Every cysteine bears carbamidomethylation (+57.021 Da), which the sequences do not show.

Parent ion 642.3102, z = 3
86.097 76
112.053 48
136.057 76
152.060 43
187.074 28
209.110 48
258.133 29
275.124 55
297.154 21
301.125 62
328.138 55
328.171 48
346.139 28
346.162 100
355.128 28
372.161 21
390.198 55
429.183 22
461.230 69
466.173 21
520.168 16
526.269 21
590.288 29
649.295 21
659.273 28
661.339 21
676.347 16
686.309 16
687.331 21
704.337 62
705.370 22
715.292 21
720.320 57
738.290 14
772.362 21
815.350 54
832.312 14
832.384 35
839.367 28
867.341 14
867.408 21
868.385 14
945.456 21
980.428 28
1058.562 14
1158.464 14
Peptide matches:
- AHHYQTELIQNEAGGEK, 90%
Modified residues: none | Calculated monoisotopic mass: 1923.9075 Da | Error: +0.7 ppm | Matched intensity: 33% | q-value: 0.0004 | Protein match: Lichenan-specific phosphotransferase enzyme IIA component (licA, P46319) | Species: Bacillus subtilis | Observed mass: 1923.909 Da
Ions assigned: 86.10 -> L/I immonium, 346.16 -> b3, 390.20 -> y4, 461.23 -> y5, 590.29 -> y6, 686.31 -> y7-H2O, 720.32 -> b6-H2O, 815.35 -> y8-NH3, 832.38 -> y8, 945.46 -> y9, 1058.56 -> y10

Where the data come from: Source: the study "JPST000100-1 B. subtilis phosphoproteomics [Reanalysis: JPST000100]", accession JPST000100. Sample species: Bacillus subtilis. Sample details: extract: phosphopeptide enrichment. Proteins were digested with trypsin. Spectra were acquired on TripleTOF 5600.